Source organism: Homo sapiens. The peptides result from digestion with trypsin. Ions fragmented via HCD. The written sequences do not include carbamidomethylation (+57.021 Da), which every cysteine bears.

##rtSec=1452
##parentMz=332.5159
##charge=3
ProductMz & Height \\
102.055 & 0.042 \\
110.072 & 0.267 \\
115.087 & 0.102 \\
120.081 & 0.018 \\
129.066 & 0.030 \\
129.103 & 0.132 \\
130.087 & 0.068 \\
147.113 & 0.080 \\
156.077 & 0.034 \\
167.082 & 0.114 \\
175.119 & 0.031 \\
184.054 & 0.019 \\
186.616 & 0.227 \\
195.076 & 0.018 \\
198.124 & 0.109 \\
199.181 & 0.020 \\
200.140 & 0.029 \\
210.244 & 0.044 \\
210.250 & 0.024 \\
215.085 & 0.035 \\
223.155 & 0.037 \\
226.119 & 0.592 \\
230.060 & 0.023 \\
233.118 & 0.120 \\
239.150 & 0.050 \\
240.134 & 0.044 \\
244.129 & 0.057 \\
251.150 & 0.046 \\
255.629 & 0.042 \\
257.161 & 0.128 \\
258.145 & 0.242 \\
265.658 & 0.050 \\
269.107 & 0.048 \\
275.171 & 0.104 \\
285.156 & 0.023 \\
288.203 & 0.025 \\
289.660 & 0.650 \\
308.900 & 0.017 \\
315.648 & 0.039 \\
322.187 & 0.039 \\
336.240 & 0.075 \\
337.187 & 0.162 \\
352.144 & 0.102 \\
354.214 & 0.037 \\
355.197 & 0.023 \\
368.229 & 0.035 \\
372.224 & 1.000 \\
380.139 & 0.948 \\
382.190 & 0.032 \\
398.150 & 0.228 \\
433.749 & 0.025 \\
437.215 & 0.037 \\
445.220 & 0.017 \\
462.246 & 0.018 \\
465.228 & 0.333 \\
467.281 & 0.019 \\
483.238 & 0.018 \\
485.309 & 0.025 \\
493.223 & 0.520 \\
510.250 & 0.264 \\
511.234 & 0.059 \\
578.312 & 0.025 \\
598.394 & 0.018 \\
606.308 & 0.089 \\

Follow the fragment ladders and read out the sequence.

With m/z 332.5159 and charge 3+, the precursor has a neutral mass of 994.526 Da.

y ions: C-terminus first, starting mass water plus a proton (19.018):
y1 147.113: +128.095 = K
y2 275.171: +128.058 = Q
y3 372.224: +97.053 = P
y4 485.309: +113.085 = L/I
y5 598.394: +113.085 = L/I
From the final y ion to the full peptide (MH+): 397.14 = residues left unassigned

The b ladder begins at 1.007 (a proton) and is read from the N-terminus:
b? 398.150: +397.143 = residues left unassigned
b? 511.234: +113.084 = L/I

The steps fix <397.143>LLPQK, where a mass stands for residues that they leave open. L stands for leucine or isoleucine, which have the same mass.

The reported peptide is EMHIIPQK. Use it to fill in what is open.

Gap 397.143 -> EMH (397.142)
Peptide mass: 994.527 Da (calculated).

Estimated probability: 99%
Ion assignments: 102.055 (a1), 110.072 (imm(H)), 129.103 (y1-18), 130.087 (y1-17), 147.113 (y1), 186.616 (y3^2), 198.124 (internal PQ-28), 223.155 (internal HI-28), 226.119 (internal PQ), 251.150 (internal HI), 257.161 (y2-18), 258.145 (y2-17), 269.107 (internal MH), 275.171 (y2), 354.214 (y3-18), 355.197 (y3-17), 368.229 (y6^2), 372.224 (y3), 380.139 (b3-18), 382.190 (internal MHI), 398.150 (b3), 433.749 (y7^2), 483.238 (a4), 485.309 (y4), 493.223 (b4-18), 511.234 (b4), 598.394 (y5), 606.308 (b5-18)